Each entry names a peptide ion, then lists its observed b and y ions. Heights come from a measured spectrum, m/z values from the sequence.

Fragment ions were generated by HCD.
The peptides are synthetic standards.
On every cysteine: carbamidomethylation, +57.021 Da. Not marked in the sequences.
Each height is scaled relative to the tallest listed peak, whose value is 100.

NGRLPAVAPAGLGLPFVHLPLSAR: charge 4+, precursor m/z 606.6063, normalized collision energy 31
175.119 -> 3 = y1
221.132 -> 1 = b4²⁺
246.156 -> 1 = y2
269.658 -> 1 = b5²⁺
272.166 -> 2 = y5²⁺
305.177 -> 5 = b6²⁺
328.173 -> 2 = b3
328.708 -> 1 = y6²⁺
333.188 -> 2 = y3
347.206 -> 1 = y9³⁺
354.711 -> 15 = b7²⁺
390.230 -> 18 = b8²⁺
397.238 -> 11 = y7²⁺
438.756 -> 9 = b9²⁺
441.257 -> 3 = b4
446.272 -> 1 = y4
446.772 -> 4 = y8²⁺
474.275 -> 3 = b10²⁺
502.785 -> 5 = b11²⁺
520.306 -> 2 = y9²⁺
538.310 -> 1 = b5
543.325 -> 54 = y5
548.991 -> 71 = y16³⁺
559.327 -> 2 = b12²⁺
568.832 -> 59 = y10²⁺
572.670 -> 8 = y17³⁺
587.838 -> 2 = b13²⁺
609.347 -> 33 = b6
625.374 -> 6 = y11²⁺
653.885 -> 34 = y12²⁺
656.409 -> 15 = y6
708.415 -> 52 = b7
710.427 -> 12 = y13²⁺
738.938 -> 40 = y14²⁺
751.451 -> 19 = y22³⁺
774.456 -> 22 = y15²⁺
779.452 -> 100 = b8
793.468 -> 22 = y7
822.983 -> 44 = y16²⁺
858.501 -> 3 = y17²⁺
892.536 -> 4 = y8
989.573 -> 2 = b20²⁺
1004.564 -> 5 = b11
1039.605 -> 2 = y9
1136.657 -> 28 = y10
1306.763 -> 2 = y12
1476.869 -> 1 = y14

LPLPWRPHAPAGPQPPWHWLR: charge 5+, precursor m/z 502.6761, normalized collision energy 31
175.119 -> 12 = y1
211.144 -> 27 = b2
288.203 -> 4 = y2
306.174 -> 4 = y4²⁺
324.228 -> 5 = b3
331.180 -> 3 = y7³⁺
333.196 -> 2 = b8³⁺
356.875 -> 2 = b9³⁺
399.214 -> 4 = y5²⁺
406.217 -> 7 = y9³⁺
412.905 -> 1 = b11³⁺
425.224 -> 2 = y10³⁺
431.912 -> 2 = b12³⁺
447.740 -> 22 = y6²⁺
464.263 -> 2 = b13³⁺
474.282 -> 16 = y3
481.254 -> 10 = y12³⁺
496.267 -> 100 = y7²⁺
499.290 -> 7 = b8²⁺
534.809 -> 15 = b9²⁺
560.296 -> 2 = y8²⁺
583.335 -> 2 = b10²⁺
608.822 -> 5 = y9²⁺
611.341 -> 16 = y4
618.854 -> 6 = b11²⁺
637.333 -> 7 = y10²⁺
647.364 -> 40 = b12²⁺
672.852 -> 3 = y11²⁺
697.031 -> 2 = y17³⁺
721.378 -> 12 = y12²⁺
729.382 -> 18 = y18³⁺
797.421 -> 9 = y5
799.427 -> 2 = y20³⁺
894.473 -> 23 = y6
991.526 -> 27 = y7
997.573 -> 2 = b8
1068.610 -> 2 = b9
1119.585 -> 1 = y8

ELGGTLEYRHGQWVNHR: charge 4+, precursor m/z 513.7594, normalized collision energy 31
156.593 -> 1 = y2²⁺
175.119 -> 30 = y1
243.134 -> 11 = b2
263.148 -> 2 = y4²⁺
312.178 -> 10 = y2
356.188 -> 5 = y5²⁺
420.217 -> 4 = y6²⁺
426.221 -> 34 = y3
448.728 -> 18 = y7²⁺
451.562 -> 8 = y10³⁺
458.225 -> 2 = b5
494.576 -> 14 = y11³⁺
517.257 -> 7 = y8²⁺
525.289 -> 22 = y4
532.271 -> 48 = y12³⁺
565.954 -> 26 = y13³⁺
584.961 -> 23 = y14³⁺
595.308 -> 12 = y9²⁺
603.968 -> 100 = y15³⁺
641.663 -> 4 = y16³⁺
671.331 -> 11 = b12²⁺
676.840 -> 67 = y10²⁺
711.369 -> 22 = y5
741.361 -> 92 = y11²⁺
797.903 -> 36 = y12²⁺
839.427 -> 5 = y6
848.427 -> 4 = y13²⁺
876.938 -> 2 = y14²⁺
896.449 -> 7 = y7
905.448 -> 3 = y15²⁺
1033.507 -> 3 = y8

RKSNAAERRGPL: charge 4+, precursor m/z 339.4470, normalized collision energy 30
132.102 -> 1 = y1
143.105 -> 2 = b2²⁺
186.621 -> 5 = b3²⁺
229.155 -> 8 = y2
243.643 -> 4 = b4²⁺
279.161 -> 1 = b5²⁺
285.203 -> 14 = b2
286.176 -> 2 = y3
299.693 -> 28 = y5²⁺
314.680 -> 1 = b6²⁺
357.204 -> 3 = b9³⁺
357.528 -> 1 = y10³⁺
364.214 -> 14 = y6²⁺
372.235 -> 25 = b3
399.733 -> 65 = y7²⁺
400.227 -> 24 = y11³⁺
435.251 -> 100 = y8²⁺
442.277 -> 3 = y4
457.252 -> 1 = b8²⁺
486.278 -> 5 = b4
492.273 -> 23 = y9²⁺
535.789 -> 10 = y10²⁺
557.315 -> 1 = b5
599.836 -> 3 = y11²⁺
628.353 -> 1 = b6